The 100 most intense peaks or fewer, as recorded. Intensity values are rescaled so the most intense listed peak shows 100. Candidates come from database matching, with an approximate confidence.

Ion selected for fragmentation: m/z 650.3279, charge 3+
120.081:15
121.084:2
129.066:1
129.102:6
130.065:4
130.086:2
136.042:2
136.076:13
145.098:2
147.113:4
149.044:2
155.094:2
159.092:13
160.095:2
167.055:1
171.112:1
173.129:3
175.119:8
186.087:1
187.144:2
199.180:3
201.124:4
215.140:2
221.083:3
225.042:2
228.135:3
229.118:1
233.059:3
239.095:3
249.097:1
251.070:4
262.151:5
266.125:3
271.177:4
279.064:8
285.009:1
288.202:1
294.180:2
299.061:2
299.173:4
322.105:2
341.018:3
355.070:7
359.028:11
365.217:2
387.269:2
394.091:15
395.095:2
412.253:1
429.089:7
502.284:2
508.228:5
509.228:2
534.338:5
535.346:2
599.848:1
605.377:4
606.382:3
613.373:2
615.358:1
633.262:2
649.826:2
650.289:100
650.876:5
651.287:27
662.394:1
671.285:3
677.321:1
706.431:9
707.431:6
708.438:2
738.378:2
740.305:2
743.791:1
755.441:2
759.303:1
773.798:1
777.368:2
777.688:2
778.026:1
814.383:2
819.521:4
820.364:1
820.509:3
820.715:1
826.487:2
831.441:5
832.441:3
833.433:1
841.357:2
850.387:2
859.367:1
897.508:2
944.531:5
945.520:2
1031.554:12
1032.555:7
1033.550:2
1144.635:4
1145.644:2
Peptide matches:
- M(+31.99)DDLAGGLISLSELHAFK (fairly confident, 85%)
- none of these (doubtful, 15%)
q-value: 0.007; Source protein: Globin domain-containing protein (LOC127357144, A0A8P4KR17); Protein positions: 89-106
Matched peaks: 120.081 is imm F, 121.084 is imm F+i, 129.102 is y1-H2O, 130.086 is y1-NH3, 136.042 is a1, 147.113 is y1, 186.087 is int AGG, 228.135 is int GGL, 251.070 is a2, 279.064 is b2, 294.180 is y2, 299.173 is int LAGG, 365.217 is y3, 394.091 is b3, 395.095 is b3+i, 502.284 is y4, 615.358 is y5, 831.441 is y7, 832.441 is y7+i, 944.531 is y8, 1031.554 is y9, 1032.555 is y9+i, 1033.550 is y9+2i, 1144.635 is y10, 1145.644 is y10+i

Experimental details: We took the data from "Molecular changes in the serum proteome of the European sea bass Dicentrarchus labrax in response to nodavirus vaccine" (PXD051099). organism=Dicentrarchus labrax. Sample conditions: material: blood serum. Enzymatic digestion was performed using trypsin. Data were collected on Orbitrap Exploris 480.